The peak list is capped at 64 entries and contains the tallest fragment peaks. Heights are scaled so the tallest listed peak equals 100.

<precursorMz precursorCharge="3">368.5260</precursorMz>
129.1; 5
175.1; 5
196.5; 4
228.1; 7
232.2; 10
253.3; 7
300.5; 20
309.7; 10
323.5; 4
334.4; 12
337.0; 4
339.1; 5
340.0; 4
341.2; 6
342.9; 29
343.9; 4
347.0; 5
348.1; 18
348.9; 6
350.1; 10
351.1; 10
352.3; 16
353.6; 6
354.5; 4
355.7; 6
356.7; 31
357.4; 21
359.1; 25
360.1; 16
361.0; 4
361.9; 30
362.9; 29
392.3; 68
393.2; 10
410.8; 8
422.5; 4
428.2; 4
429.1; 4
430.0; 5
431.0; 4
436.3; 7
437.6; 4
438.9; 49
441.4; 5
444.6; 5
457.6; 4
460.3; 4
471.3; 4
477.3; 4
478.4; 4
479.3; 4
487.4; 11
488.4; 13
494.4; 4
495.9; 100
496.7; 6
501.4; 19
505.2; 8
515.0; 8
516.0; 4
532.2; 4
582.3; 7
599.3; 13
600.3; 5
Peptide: LNKQDIC(cam)GR - 99%
PTMs: carbamidomethylation on C7
Molecular formula: C44H78N16O15S
Monoisotopic mass: 1102.5553 Da
Observed mass: 1102.556 Da
Residues whose order the peaks leave open: K3-D5
Matched peaks: 175.1: y1; 232.2: y2; 392.3: y3; 505.2: y4; 438.9: y7 2+; 495.9: y8 2+; 228.1: b2; 599.3: b5; 300.5: b5 2+; 356.7: b6 2+; 393.2: y3 M+1; 600.3: b5 M+1

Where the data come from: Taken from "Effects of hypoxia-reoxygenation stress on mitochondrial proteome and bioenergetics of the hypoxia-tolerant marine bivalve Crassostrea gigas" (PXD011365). Sample species: Magallana gigas. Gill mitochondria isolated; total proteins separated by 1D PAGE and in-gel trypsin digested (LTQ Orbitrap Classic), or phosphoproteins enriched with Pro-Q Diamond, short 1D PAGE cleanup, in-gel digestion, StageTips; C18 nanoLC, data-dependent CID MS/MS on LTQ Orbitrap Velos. Sample conditions: material: gill mitochondria; extract: phosphoprotein-enriched mitochondrial proteins. Proteins were subjected to digestion with trypsin. Low-resolution MS/MS; allow 0.5 m/z on fragment masses.